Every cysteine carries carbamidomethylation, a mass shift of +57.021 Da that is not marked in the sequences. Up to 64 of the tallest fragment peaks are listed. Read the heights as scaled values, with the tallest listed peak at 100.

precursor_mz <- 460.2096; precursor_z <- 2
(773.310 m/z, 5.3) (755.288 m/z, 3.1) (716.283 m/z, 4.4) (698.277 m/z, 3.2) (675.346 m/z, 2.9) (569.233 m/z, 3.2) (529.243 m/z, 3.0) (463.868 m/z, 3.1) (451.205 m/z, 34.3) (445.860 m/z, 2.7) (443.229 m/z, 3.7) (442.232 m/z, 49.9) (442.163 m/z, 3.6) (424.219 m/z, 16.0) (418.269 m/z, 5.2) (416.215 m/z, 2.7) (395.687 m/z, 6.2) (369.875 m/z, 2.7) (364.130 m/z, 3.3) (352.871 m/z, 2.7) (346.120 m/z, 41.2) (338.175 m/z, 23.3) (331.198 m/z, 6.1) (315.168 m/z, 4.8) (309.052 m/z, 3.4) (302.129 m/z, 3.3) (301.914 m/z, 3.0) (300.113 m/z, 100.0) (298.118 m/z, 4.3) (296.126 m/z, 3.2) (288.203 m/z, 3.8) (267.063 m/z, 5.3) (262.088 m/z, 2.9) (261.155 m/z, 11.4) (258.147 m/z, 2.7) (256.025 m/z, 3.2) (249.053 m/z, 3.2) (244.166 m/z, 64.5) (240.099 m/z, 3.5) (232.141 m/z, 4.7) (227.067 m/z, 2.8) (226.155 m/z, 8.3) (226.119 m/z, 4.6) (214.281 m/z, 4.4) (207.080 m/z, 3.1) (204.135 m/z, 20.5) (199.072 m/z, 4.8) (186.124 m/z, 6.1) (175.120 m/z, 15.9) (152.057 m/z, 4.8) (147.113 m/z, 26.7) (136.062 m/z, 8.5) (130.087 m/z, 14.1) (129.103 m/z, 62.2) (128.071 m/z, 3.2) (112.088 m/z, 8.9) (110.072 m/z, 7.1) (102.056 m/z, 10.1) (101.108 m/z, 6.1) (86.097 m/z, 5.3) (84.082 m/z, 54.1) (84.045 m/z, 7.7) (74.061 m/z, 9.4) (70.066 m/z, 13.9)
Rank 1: EDGREEGK, probability 90%
PTMs: none
Calculated monoisotopic mass: 918.4043 Da
Cleavages seen: 4 of 7
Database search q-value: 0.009
Protein's organism: Homo sapiens
Observed mass: 918.405 Da
What each peak is: 129.10: y1-H2O; 84.08: imm(K-NH3); 451.21: precursor-H2O(2+); 147.11: y1; 338.18: y6(2+); 204.14: y2; 130.09: y1-NH3; 102.06: a1; 112.09: imm(R-NH3); 84.05: imm(E-H2O); 395.69: y7(2+); 101.11: imm(K); 186.12: y2-H2O; 773.31: b7; 315.17: y3-H2O; 716.28: b6; 569.23: b5-H2O; 698.28: b6-H2O; 755.29: b7-H2O; 675.35: y6; 227.07: b2-H2O

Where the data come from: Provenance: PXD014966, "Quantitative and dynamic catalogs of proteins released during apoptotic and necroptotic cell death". The biological source of the sample is Homo sapiens. The study maps proteins released by human myeloid cells undergoing TNF-induced apoptosis or necroptosis using label-free proteomics in time-course experiments. These runs are total proteomes of cells treated with vehicle, a caspase inhibitor, or TNF plus a SMAC mimetic for 1 to 7 hours. Experimental condition: time: 7 h; method: label-free. Proteins were cut into peptides with trypsin. Fragmentation = HCD.